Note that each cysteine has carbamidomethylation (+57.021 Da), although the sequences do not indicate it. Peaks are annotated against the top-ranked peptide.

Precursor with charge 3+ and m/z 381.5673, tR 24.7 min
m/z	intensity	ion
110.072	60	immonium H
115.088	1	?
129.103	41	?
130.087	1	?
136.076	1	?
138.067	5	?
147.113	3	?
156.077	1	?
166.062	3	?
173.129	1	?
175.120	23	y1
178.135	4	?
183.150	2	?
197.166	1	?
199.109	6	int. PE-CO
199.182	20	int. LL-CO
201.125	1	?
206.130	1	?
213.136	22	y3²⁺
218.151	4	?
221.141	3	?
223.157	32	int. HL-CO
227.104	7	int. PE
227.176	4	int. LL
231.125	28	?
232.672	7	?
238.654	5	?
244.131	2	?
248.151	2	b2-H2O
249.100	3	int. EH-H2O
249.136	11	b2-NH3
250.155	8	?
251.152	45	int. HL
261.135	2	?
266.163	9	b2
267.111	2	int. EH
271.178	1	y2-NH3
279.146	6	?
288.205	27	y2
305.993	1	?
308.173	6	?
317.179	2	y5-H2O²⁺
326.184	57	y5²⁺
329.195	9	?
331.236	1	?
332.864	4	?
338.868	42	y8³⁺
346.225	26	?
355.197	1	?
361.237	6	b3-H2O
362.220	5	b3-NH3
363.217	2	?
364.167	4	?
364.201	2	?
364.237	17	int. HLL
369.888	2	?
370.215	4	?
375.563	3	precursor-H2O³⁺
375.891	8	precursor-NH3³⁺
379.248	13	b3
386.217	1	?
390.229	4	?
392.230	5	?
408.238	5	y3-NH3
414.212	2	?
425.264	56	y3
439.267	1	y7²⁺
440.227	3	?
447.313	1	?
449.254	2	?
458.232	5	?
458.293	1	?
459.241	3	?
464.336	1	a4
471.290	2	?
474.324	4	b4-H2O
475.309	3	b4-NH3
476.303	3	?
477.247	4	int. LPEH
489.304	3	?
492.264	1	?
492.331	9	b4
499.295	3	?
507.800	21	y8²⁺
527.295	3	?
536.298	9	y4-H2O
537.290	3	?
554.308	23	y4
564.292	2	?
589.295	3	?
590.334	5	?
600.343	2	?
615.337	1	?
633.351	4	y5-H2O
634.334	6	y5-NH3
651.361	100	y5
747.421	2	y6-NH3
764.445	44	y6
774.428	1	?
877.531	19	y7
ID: KHLLPEHIR [0.99]
Chemical formula: C52H87N17O12
Mass error: +7.0 ppm
Matched intensity: 74%
Bond coverage: 8 of 8
Protein match: Mitochondrial intermediate peptidase (MIPEP, Q99797)
Protein's organism: Homo sapiens
Precursor neutral mass: 1141.680 Da

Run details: Derived from Homo sapiens. The peptide ions were fragmented by HCD.